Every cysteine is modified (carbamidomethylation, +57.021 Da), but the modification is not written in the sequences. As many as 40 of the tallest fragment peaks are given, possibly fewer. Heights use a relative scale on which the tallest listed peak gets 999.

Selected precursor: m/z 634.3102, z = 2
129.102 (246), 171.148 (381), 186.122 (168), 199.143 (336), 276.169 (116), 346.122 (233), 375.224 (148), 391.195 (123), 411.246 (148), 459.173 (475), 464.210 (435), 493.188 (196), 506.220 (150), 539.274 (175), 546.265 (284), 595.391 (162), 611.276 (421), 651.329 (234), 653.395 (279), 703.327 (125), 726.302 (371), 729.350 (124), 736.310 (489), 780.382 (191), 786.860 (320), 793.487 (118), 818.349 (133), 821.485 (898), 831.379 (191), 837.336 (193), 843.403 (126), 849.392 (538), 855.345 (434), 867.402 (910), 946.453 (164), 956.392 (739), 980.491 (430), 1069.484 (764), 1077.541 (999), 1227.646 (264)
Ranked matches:
- VVLTEDFKDW(ox) (0.70)
- another sequence or form (0.30)
Assignments:
| m/z | ion |
|---|---|
| 171.148 | a2+ |
| 199.143 | b2+ |
| 346.122 | internal-TED |
| 391.195 | internal-DFK |
| 464.210 | y3+ |
| 493.188 | internal-TEDF |
| 506.220 | internal-DFKD |
| 611.276 | y4+ |
| 726.302 | y5+ |
| 837.336 | y6-H2O+ |
| 855.345 | y6+ |
| 956.392 | y7+ |
| 1069.484 | y8+ |

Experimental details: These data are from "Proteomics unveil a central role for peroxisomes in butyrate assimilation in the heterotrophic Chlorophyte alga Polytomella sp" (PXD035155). Sample source (organism): Polytomella sp. SAG 198.80. Experimental condition: strain: SAG 198.80; material: cells; medium: HAP medium with acetate (1 gC/L); time: exponential growth phase. Cleaved with trypsin. MS/MS acquired on Q Exactive HF.